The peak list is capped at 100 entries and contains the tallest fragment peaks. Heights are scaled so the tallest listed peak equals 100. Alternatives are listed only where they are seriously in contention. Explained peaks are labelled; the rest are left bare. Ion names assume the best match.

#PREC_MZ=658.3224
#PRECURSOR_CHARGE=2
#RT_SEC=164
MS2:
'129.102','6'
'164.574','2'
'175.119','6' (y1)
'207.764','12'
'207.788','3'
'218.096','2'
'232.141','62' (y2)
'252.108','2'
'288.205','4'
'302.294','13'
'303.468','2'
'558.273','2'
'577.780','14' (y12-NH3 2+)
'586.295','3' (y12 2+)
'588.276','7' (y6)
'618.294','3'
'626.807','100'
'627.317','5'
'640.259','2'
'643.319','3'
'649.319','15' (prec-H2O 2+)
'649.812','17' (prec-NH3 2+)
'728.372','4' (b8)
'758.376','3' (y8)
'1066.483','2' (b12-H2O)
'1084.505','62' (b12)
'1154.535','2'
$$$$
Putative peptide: GSP[Oxidation]GSRGLP[Oxidation]GADGR
Certainty: 0.35
Lower-ranked matches: something else (0.65)
Neutral mass: 1314.630 Da

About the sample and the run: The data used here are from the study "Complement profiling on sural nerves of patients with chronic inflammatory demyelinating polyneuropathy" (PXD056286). The sample was prepared from Homo sapiens. Recorded for this sample: material: sural nerve. The protein sample was treated with trypsin for digestion. Acquisition details: instrument Q Exactive HF, fragmentation HCD.